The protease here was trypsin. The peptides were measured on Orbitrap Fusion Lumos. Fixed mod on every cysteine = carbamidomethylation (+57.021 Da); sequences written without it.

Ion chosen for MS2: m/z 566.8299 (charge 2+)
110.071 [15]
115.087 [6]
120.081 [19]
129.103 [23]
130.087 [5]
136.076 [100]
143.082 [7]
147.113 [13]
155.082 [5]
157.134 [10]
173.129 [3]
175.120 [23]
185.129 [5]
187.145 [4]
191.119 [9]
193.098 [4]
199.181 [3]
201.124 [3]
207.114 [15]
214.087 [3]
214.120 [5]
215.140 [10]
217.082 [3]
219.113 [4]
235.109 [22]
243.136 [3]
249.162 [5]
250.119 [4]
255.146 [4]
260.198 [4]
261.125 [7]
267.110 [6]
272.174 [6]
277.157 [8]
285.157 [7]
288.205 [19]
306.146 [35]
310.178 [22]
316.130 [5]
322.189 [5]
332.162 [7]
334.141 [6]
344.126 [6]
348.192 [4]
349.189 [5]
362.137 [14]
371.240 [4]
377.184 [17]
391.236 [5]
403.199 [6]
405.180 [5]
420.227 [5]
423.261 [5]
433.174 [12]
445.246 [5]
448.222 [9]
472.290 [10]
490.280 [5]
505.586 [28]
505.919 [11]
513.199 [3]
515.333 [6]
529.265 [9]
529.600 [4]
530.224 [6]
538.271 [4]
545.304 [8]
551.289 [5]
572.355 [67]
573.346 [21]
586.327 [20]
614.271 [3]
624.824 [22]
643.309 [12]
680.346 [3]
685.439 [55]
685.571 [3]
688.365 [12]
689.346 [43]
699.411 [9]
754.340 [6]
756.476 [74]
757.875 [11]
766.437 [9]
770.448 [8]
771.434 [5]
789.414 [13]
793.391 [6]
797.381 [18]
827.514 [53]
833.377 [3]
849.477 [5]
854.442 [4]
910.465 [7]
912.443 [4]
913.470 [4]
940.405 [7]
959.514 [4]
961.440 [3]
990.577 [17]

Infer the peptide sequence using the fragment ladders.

Precursor (2+) at m/z 566.8299: neutral mass 1131.645 Da.

y fragments, read from the C-terminus, starting with one water and one proton (19.018):
y1 175.120: +156.102 = R
y2 288.205: +113.085 = L/I
y4 515.333: +227.128 = a mass that would fit A + R, or L/I + N, or Q + V
y6 685.439: +170.106 = a mass that would fit A + V, or G + L/I
y7 756.476: +71.037 = A
y8 827.514: +71.038 = A
y9 990.577: +163.063 = Y
Mass difference, last y ion to MH+: 142.08 = maybe A + A

Reading the b ions from the N-terminus, with a proton (1.007) as the start:
b2 143.082: +142.075 = maybe A + A
b3 306.146: +163.064 = Y
b4 377.184: +71.038 = A
b5 448.222: +71.038 = A

What the steps support is [gap 142.075]YAA[gap 170.106][gap 227.128]LR; they leave the rest open. Any L could be I.

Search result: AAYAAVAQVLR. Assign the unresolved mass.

142.075 = AA (calculated 142.074)
170.106 = VA (calculated 170.106)
227.128 = QV (calculated 227.127)
The peptide's calculated mass is 1131.640 Da.

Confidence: 99%
Peak labels: 175.120 y1, 288.205 y2, 515.333 y4, 685.439 y6, 756.476 y7, 827.514 y8, 990.577 y9, 143.082 b2, 306.146 b3, 377.184 b4, 448.222 b5, 115.087 a2, 349.189 a4, 420.227 a5, 136.076 immonium Y